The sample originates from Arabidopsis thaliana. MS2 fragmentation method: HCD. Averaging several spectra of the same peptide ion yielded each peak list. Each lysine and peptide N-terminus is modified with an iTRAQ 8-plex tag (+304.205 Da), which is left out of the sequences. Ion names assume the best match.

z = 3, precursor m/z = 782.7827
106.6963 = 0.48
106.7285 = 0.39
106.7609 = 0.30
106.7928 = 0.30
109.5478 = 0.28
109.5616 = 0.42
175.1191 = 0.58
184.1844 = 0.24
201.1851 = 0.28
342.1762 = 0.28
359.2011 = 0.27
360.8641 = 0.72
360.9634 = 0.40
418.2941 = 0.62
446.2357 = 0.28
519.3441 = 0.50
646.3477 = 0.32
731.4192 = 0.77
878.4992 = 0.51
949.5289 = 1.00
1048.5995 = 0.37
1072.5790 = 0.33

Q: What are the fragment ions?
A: [(175.12, "y1"), (342.18, "y3-NH3"), (359.20, "y3"), (418.29, "b1"), (446.24, "y4"), (519.34, "b2"), (646.35, "y6"), (731.42, "b4"), (878.50, "b5"), (949.53, "b6"), (1048.60, "b7"), (1072.58, "y10")]

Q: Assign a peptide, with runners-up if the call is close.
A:
1. ITPDFAVLLGLQQSLSPSR (99%)

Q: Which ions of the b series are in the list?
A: b1, b2, b4, b5, b6 and b7.

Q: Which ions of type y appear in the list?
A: y1, y3, y4, y6 and y10.

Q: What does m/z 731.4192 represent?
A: The identity of the m/z 731.4192 peak is b4: the first 4 residues (ITPD), charge 1+.

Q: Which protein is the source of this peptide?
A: SufE-like protein 1, chloroplastic/mitochondrial (SUFE1, Q84W65), residues 180 to 198.